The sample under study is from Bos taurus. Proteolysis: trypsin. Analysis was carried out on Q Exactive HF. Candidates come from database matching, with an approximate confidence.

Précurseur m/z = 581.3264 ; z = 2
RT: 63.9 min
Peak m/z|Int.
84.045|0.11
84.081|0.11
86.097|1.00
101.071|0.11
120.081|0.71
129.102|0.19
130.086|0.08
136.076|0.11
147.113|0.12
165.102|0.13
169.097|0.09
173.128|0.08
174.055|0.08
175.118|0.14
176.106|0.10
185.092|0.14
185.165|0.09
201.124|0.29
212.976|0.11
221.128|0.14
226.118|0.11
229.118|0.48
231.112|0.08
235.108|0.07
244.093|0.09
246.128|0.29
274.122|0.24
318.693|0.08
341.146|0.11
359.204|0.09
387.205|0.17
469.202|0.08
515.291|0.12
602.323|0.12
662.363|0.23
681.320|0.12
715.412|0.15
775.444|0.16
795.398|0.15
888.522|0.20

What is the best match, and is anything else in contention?
C[+71.0371]VLIFGVPSR
Certainty: 99%

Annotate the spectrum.
86.097 immonium L/I | 120.081 immonium F | 175.118 y1 | 185.092 PS internal | 246.128 a2 | 274.122 b2 | 359.204 y3 | 387.205 b3 | 515.291 y5 | 662.363 y6 | 775.444 y7 | 888.522 y8

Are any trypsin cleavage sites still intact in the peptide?
Zero missed sites.

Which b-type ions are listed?
b2 and b3.

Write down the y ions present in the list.
y1, y3, y5, y6, y7 and y8.